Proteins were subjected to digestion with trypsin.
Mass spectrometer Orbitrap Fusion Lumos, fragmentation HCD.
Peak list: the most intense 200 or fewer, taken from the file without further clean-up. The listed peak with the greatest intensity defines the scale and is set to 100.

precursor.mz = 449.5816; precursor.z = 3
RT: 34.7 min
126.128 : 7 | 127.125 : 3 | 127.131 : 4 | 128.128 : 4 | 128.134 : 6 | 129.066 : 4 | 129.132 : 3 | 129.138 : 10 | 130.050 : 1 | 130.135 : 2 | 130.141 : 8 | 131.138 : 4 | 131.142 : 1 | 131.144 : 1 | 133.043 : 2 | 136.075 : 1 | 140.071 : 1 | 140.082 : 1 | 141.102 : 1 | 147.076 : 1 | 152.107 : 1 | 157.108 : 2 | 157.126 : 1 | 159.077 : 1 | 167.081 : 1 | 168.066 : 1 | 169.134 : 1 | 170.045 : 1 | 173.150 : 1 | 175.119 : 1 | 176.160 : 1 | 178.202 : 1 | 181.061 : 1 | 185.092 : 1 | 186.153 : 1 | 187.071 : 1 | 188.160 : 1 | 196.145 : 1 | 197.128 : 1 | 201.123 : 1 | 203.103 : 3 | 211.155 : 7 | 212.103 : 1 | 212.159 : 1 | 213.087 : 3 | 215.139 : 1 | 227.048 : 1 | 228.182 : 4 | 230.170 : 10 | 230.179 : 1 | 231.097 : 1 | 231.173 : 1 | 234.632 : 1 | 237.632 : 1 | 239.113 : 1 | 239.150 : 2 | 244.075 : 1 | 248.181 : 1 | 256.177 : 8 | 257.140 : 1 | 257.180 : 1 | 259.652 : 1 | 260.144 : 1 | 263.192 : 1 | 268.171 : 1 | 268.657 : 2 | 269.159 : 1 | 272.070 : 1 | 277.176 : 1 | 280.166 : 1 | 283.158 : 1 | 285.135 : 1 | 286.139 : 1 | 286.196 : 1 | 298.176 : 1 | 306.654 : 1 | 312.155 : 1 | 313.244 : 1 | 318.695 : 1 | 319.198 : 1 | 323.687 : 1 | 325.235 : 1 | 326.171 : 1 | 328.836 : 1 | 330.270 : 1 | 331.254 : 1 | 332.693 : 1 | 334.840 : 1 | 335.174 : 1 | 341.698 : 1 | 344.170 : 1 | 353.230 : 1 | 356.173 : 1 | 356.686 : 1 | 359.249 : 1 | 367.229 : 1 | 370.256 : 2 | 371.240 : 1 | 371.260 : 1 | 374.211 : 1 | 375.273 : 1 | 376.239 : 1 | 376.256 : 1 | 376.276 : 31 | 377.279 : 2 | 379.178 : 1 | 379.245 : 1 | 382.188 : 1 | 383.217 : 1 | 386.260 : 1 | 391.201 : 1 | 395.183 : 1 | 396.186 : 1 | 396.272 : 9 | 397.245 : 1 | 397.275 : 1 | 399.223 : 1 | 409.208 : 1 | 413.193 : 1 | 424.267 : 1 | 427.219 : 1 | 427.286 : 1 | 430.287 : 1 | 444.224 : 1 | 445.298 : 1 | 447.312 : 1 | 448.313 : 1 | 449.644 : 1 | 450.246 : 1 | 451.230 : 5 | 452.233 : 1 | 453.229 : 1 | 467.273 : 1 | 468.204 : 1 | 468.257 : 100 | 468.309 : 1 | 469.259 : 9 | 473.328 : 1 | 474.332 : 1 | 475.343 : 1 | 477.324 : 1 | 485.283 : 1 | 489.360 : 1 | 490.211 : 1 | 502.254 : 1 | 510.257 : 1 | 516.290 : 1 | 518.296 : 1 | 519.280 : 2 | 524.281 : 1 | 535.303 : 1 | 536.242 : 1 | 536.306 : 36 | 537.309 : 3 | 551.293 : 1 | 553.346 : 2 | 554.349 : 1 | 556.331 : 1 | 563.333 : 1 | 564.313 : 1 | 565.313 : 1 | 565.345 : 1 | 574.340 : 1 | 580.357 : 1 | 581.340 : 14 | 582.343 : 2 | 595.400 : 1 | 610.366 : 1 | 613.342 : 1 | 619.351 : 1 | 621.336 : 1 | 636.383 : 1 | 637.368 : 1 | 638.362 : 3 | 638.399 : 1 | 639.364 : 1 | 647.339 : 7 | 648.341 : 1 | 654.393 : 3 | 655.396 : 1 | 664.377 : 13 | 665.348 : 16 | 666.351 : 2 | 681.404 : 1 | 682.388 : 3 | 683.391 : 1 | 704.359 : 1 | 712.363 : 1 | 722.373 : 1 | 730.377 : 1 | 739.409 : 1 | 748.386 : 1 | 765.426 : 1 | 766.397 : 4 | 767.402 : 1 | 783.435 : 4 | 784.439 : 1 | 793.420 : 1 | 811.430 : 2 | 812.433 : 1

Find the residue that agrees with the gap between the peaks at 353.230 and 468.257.
Here the gap is 115.027, a match for aspartate (D) with its residue mass of 115.027.

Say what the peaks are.
468.257 = b4, 536.306 = y2, 376.276 = y1, 665.348 = y3, 581.340 = b5, 664.377 = b6-18, 129.138 = reporter, 230.170 = whole tag, 469.259 = b4 isotope, 130.141 = reporter, 256.177 = b2, 126.128 = reporter, 647.339 = y3-18, 128.134 = reporter, 451.230 = b4-17, 128.128 = reporter, 131.138 = reporter, 228.182 = a2, 783.435 = a7, 127.131 = reporter, 766.397 = y4, 654.393 = a6, 213.087 = int(PD), 537.309 = y2 isotope, 129.132 = reporter, 203.103 = int(TE-28), 682.388 = b6, 127.125 = reporter, 130.135 = reporter, 239.150 = b2-17, 268.657 = y2(2+), 133.043 = imm(C(cam)), 666.351 = y3 isotope, 553.346 = a5, 519.280 = y2-17, 377.279 = y1 isotope, 582.343 = b5 isotope, 811.430 = b7, 260.144 = y2-17(2+), 231.097 = int(TE), 185.092 = int(PD-28), 169.134 = int(VP-28), 197.128 = int(VP), 767.402 = y4 isotope, 648.341 = y3-18 isotope, 332.693 = b6-18(2+), 341.698 = b6(2+), 359.249 = y1-17, 748.386 = y4-18, 326.171 = int(PDI), 353.230 = b3, 784.439 = a7 isotope, 312.155 = int(VPD), 683.391 = b6 isotope, 655.396 = a6 isotope, 231.173 = whole tag isotope, 452.233 = b4-17 isotope, 518.296 = y2-18, 427.219 = int(PDIT), 215.139 = int(IT), 563.333 = b5-18, 793.420 = b7-18, 812.433 = b7 isotope, 554.349 = a5 isotope, 257.180 = b2 isotope, 564.313 = b5-17, 131.144 = reporter, 234.632 = b4(2+), 131.142 = reporter, 269.159 = y2(2+) isotope, 325.235 = a3

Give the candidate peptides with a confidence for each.
RVPDITEC[Carbamidomethyl]K[TMT6plex]
Confidence in the match: 0.99
Alternative assignments: -

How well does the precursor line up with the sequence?
The m/z calculates to 449.5815, so the error is +0.2 ppm.

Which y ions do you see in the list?
y1, y2, y3 and y4.